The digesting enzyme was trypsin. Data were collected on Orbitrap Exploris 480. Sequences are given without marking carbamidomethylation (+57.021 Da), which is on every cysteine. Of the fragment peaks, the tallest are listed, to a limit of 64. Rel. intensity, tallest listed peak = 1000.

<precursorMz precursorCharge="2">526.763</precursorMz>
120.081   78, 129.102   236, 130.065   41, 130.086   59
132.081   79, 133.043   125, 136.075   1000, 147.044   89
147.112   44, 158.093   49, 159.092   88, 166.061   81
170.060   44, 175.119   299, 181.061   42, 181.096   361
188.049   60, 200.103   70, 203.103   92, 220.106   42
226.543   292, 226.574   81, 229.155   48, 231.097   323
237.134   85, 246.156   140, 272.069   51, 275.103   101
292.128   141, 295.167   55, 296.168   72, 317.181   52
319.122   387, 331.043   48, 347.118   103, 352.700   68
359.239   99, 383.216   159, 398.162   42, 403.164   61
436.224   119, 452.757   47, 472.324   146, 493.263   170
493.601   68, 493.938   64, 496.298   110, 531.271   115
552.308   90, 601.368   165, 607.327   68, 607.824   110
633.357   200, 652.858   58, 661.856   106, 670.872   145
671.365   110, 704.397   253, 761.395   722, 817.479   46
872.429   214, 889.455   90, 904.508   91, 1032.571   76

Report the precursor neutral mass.
It is 1051.511 Da, since (m/z − 1.00728) × 2 gives that value.

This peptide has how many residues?
Residue count: 8.

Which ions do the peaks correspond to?
133.043 → imm(C(cam))
136.075 → imm(Y)
158.093 → y1-NH3
175.119 → y1
246.156 → y2
275.103 → b2-NH3
292.128 → b2
359.239 → y3
403.164 → internal CEI
436.224 → y7-H2O(2+)
472.324 → y4
601.368 → y5
761.395 → y6
872.429 → y7-NH3
889.455 → y7

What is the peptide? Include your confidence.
{"YQCEIIAR": "high, 99%"}
Likely also present: CWQAGASIAHIHAR (3+), giving b2 347.118, y3 383.216, y4 496.298, y5 633.357, y6 704.397, y7 817.479, y8 904.508, y10 1032.571